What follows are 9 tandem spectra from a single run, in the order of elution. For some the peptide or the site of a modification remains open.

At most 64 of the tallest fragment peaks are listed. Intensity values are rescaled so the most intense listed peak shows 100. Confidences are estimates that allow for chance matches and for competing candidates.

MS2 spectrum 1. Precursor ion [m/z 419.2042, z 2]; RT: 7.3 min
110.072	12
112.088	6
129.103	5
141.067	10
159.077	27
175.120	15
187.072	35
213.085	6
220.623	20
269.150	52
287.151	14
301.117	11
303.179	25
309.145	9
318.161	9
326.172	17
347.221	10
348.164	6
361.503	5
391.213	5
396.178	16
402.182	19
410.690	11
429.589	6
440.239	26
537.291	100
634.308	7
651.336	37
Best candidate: GENPHQR 99%
Modifications: none | Chemical formula: C33H52N14O12
Peak labels:
110.072	12	imm. H
112.088	6	imm. R-17
129.103	5	?
141.067	10	?
159.077	27	a2
175.120	15	y1
187.072	35	b2
213.085	6	?
220.623	20	?
269.150	52	y4(2+)
287.151	14	?
301.117	11	b3
303.179	25	y2
309.145	9	?
318.161	9	?
326.172	17	y5(2+)
347.221	10	?
348.164	6	?
361.503	5	?
391.213	5	?
396.178	16	?
402.182	19	?
410.690	11	parent-17(2+)
429.589	6	?
440.239	26	y3
537.291	100	y4
634.308	7	y5-17
651.336	37	y5

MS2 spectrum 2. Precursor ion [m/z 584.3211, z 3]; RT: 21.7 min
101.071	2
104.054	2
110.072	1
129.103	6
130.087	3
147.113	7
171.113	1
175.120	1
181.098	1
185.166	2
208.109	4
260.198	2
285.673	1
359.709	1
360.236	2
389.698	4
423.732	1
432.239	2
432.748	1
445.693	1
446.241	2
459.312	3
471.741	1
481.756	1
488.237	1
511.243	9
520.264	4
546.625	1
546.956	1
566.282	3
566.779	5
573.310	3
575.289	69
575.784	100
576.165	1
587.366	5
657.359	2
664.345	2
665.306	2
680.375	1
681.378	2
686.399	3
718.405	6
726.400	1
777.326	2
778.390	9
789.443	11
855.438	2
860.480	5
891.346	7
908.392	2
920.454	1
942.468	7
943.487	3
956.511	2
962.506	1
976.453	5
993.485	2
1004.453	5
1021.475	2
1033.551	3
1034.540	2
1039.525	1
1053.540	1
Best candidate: IGEHNINIAAMQVGRK 99%
Modifications: none | Chemical formula: C74H127N25O22S
Peak labels:
101.071	2	imm. Q
104.054	2	imm. M
110.072	1	imm. H
129.103	6	y1-18
130.087	3	y1-17
147.113	7	y1
171.113	1	b2
175.120	1	?
181.098	1	?
185.166	2	?
208.109	4	?
260.198	2	?
285.673	1	y5-17(2+)
359.709	1	y6(2+)
360.236	2	y3
389.698	4	b7(2+)
423.732	1	?
432.239	2	?
432.748	1	?
445.693	1	?
446.241	2	b8(2+)
459.312	3	y4
471.741	1	?
481.756	1	b9(2+)
488.237	1	?
511.243	9	?
520.264	4	?
546.625	1	y15(3+)
546.956	1	y15(3+) iso1
566.282	3	?
566.779	5	?
573.310	3	?
575.289	69	?
575.784	100	?
576.165	1	?
587.366	5	y5
657.359	2	?
664.345	2	b6
665.306	2	?
680.375	1	?
681.378	2	?
686.399	3	?
718.405	6	y6
726.400	1	y13(2+)
777.326	2	?
778.390	9	b7
789.443	11	y7
855.438	2	?
860.480	5	y8
891.346	7	?
908.392	2	?
920.454	1	?
942.468	7	?
943.487	3	?
956.511	2	?
962.506	1	b9
976.453	5	?
993.485	2	?
1004.453	5	?
1021.475	2	?
1033.551	3	b10
1034.540	2	?
1039.525	1	?
1053.540	1	?

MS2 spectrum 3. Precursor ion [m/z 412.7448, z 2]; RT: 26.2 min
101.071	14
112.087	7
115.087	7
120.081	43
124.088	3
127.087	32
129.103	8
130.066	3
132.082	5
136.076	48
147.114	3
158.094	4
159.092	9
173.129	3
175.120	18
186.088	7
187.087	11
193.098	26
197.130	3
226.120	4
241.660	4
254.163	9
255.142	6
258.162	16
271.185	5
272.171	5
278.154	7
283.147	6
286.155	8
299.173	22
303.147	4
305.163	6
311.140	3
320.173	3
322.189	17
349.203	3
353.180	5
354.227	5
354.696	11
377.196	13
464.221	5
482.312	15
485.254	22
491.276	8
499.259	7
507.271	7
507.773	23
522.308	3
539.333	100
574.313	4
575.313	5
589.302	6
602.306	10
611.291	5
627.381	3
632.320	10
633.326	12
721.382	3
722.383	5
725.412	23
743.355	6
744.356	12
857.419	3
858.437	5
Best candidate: VWGPLPR 98%
Modifications: none | Chemical formula: C40H61N11O8
Peak labels:
101.071	14	?
112.087	7	imm. R-17
115.087	7	?
120.081	43	?
124.088	3	?
127.087	32	?
129.103	8	?
130.066	3	?
132.082	5	?
136.076	48	?
147.114	3	?
158.094	4	y1-17
159.092	9	imm. W
173.129	3	?
175.120	18	y1
186.088	7	?
187.087	11	?
193.098	26	?
197.130	3	?
226.120	4	?
241.660	4	y4(2+)
254.163	9	y2-18
255.142	6	y2-17
258.162	16	a2
271.185	5	?
272.171	5	y2
278.154	7	?
283.147	6	?
286.155	8	b2
299.173	22	?
303.147	4	?
305.163	6	?
311.140	3	?
320.173	3	?
322.189	17	?
349.203	3	?
353.180	5	?
354.227	5	?
354.696	11	y6-17(2+)
377.196	13	?
464.221	5	?
482.312	15	y4
485.254	22	?
491.276	8	?
499.259	7	?
507.271	7	?
507.773	23	?
522.308	3	y5-17
539.333	100	y5
574.313	4	?
575.313	5	?
589.302	6	?
602.306	10	?
611.291	5	?
627.381	3	?
632.320	10	?
633.326	12	?
721.382	3	?
722.383	5	?
725.412	23	y6
743.355	6	?
744.356	12	?
857.419	3	?
858.437	5	?

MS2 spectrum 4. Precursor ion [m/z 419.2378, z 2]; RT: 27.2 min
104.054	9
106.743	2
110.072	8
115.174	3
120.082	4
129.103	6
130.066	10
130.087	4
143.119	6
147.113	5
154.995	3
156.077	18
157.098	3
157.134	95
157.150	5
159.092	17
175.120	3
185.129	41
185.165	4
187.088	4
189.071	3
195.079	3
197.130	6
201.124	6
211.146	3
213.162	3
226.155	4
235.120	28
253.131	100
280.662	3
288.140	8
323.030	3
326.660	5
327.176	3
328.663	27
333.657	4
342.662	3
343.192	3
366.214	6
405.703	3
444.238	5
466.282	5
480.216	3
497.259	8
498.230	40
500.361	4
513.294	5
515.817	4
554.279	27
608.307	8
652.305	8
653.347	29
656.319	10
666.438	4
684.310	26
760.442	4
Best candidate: AIVGMLPH 99%
Modifications: none | Chemical formula: C38H64N10O9S
Peak labels:
104.054	9	imm. M
106.743	2	?
110.072	8	imm. H
115.174	3	?
120.082	4	?
129.103	6	VG-28 internal
130.066	10	?
130.087	4	?
143.119	6	?
147.113	5	?
154.995	3	?
156.077	18	y1
157.098	3	VG internal
157.134	95	a2
157.150	5	?
159.092	17	?
175.120	3	?
185.129	41	b2
185.165	4	IV-28 internal
187.088	4	?
189.071	3	GM internal
195.079	3	?
197.130	6	?
201.124	6	?
211.146	3	LP internal
213.162	3	IV internal
226.155	4	?
235.120	28	y2-18
253.131	100	y2
280.662	3	?
288.140	8	VGM internal
323.030	3	?
326.660	5	?
327.176	3	y6(2+)
328.663	27	?
333.657	4	?
342.662	3	?
343.192	3	?
366.214	6	y3
405.703	3	?
444.238	5	?
466.282	5	?
480.216	3	?
497.259	8	y4
498.230	40	?
500.361	4	?
513.294	5	?
515.817	4	?
554.279	27	y5
608.307	8	?
652.305	8	?
653.347	29	y6
656.319	10	?
666.438	4	?
684.310	26	?
760.442	4	?

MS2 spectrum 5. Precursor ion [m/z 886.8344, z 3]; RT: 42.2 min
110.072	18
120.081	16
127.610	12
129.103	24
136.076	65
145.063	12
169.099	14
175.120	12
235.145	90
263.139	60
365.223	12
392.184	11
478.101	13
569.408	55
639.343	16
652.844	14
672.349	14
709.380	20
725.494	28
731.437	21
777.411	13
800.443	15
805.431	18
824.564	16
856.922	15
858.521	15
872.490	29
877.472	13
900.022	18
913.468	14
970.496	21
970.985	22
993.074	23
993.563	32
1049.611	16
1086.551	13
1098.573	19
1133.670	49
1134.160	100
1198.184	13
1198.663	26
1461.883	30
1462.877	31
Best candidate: VYEPAIWVTHPTPDQVVGVPLLVK selected as M+1 90%
Modifications: none | Chemical formula: C127H197N29O33
Peak labels:
110.072	18	imm. H
120.081	16	?
127.610	12	?
129.103	24	y1-18
136.076	65	imm. Y
145.063	12	?
169.099	14	PA internal
175.120	12	?
235.145	90	a2
263.139	60	b2
365.223	12	?
392.184	11	b3
478.101	13	?
569.408	55	y5
639.343	16	?
652.844	14	?
672.349	14	?
709.380	20	?
725.494	28	y7
731.437	21	y14(2+)
777.411	13	?
800.443	15	?
805.431	18	?
824.564	16	y8
856.922	15	?
858.521	15	?
872.490	29	?
877.472	13	?
900.022	18	y17(2+)
913.468	14	?
970.496	21	?
970.985	22	?
993.074	23	y18(2+)
993.563	32	?
1049.611	16	y19(2+)
1086.551	13	?
1098.573	19	?
1133.670	49	y21(2+)
1134.160	100	?
1198.184	13	y22(2+)
1198.663	26	?
1461.883	30	y14
1462.877	31	y14 iso1

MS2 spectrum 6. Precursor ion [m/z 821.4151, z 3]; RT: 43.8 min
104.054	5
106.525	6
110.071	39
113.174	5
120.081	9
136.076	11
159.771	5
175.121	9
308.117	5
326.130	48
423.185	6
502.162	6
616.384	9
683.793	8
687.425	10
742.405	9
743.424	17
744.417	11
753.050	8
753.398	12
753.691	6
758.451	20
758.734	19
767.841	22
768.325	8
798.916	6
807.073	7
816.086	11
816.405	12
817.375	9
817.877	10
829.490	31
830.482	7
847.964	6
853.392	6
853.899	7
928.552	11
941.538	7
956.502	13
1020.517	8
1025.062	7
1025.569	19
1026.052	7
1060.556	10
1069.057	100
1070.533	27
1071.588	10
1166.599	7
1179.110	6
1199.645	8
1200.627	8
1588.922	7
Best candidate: MGHPESEVYLSNPAVAAASAILGR with a sodium ion in place of a proton (+21.982 Da) (unlocalised) 40%
Peak labels:
104.054	5	imm. M
106.525	6	?
110.071	39	imm. H
113.174	5	?
120.081	9	?
136.076	11	imm. Y
159.771	5	?
175.121	9	y1
308.117	5	b3-18
326.130	48	b3
423.185	6	b4
502.162	6	?
616.384	9	y6
683.793	8	b12(2+)
687.425	10	y7
742.405	9	?
743.424	17	?
744.417	11	?
753.050	8	?
753.398	12	?
753.691	6	?
758.451	20	y8
758.734	19	?
767.841	22	b14(2+)
768.325	8	?
798.916	6	?
807.073	7	?
816.086	11	?
816.405	12	?
817.375	9	b15(2+)
817.877	10	b15(2+) iso1
829.490	31	y9
830.482	7	?
847.964	6	?
853.392	6	?
853.899	7	?
928.552	11	y10
941.538	7	?
956.502	13	?
1020.517	8	y20(2+)
1025.062	7	?
1025.569	19	?
1026.052	7	?
1060.556	10	y21-17(2+)
1069.057	100	y21(2+)
1070.533	27	?
1071.588	10	?
1166.599	7	?
1179.110	6	?
1199.645	8	?
1200.627	8	?
1588.922	7	?

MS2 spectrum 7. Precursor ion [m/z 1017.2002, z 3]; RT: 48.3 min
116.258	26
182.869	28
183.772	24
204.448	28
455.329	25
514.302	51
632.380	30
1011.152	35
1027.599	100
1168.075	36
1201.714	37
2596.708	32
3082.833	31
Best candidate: EAAPYMQKEEDVISVALFPQVAPQFLK selected as M+1 30%; or EAAPYMQKEEDVLSVALFPQVAPQFLK selected as M+1 30%
These differ only by I and L, which have the same mass.
Peak labels (best match):
116.258	26	?
182.869	28	?
183.772	24	?
204.448	28	?
455.329	25	?
514.302	51	y9(2+)
632.380	30	y5
1011.152	35	?
1027.599	100	y9
1168.075	36	?
1201.714	37	?
2596.708	32	?
3082.833	31	?

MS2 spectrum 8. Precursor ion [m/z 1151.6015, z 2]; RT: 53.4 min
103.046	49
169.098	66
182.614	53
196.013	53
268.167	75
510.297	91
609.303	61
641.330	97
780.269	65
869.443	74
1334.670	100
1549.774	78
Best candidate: PAVLEMIDVAQEQGVITAFDR 90%
Modifications: none | Chemical formula: C101H164N26O33S
Peak labels:
103.046	49	?
169.098	66	b2
182.614	53	?
196.013	53	?
268.167	75	b3
510.297	91	b5
609.303	61	y5
641.330	97	b6
780.269	65	?
869.443	74	b8
1334.670	100	y12
1549.774	78	?

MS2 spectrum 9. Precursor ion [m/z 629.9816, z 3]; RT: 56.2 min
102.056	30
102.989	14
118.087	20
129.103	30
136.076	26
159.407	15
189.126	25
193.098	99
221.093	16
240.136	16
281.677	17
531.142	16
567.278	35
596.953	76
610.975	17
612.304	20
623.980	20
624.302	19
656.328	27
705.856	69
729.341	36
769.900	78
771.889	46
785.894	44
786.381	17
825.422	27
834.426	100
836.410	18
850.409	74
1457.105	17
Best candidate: unidentified

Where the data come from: The biological material was derived from Desulfofundulus sp. TPOSR. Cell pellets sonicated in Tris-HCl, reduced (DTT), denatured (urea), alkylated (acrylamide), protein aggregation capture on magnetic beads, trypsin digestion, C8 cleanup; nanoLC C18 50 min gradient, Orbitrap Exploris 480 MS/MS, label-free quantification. Conditions of this sample: strain: TPOSR (DSM 110707); genome: GCF_011393055.1; material: cells; treatment: lactate (20 mM) as electron donor; time: mid-exponential phase. The protease used was trypsin. For these measurements the instrument was Orbitrap Exploris 480 and fragmentation was done by HCD.